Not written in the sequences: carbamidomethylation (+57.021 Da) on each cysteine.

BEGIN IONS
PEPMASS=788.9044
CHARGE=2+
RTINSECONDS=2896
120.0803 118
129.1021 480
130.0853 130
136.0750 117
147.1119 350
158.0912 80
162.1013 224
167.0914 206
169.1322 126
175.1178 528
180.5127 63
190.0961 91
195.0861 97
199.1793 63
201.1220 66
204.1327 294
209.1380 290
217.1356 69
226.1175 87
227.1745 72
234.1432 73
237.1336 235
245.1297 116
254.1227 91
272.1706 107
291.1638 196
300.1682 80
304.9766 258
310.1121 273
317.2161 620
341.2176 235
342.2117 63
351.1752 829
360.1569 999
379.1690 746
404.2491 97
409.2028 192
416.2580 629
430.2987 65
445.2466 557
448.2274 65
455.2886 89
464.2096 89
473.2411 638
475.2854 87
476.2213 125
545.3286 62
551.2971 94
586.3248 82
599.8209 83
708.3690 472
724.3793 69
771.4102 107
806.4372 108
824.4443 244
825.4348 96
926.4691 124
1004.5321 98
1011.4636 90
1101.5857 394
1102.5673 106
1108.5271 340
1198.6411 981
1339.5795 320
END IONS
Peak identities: y12 (1198.6411), a4 (351.1752), b4 (379.1690), y1-H2O (129.1021), y11 (1101.5857), y1 (147.1119), y3 (291.1638), y1-NH3 (130.0853), b5 (476.2213), imm(F) (120.0803), y10 (1004.5321), y4 (404.2491), y11 2+ (551.2971), internal-PPPGD (464.2096), y5 (475.2854), y12 2+ (599.8209), y2 (234.1432), a5 (448.2274)
Call: PSGHPPPGDFIALGSK
Confidence: 99%
Other candidates: nothing close
Modified residues: none | Formula: C72H109N19O21 | Precursor mass error: -6.5 ppm | Explained intensity: 34% | Bond coverage: 8 of 15 | Protein: Integrator complex subunit 1 (Ints1, Q6P4S8) | Organism: Mus musculus | Precursor neutral mass: 1575.794 Da

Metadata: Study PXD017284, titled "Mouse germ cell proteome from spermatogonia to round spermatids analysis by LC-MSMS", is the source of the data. The material is from Mus musculus. Enzyme used for proteolysis: trypsin. These are HCD spectra acquired on Q Exactive HF.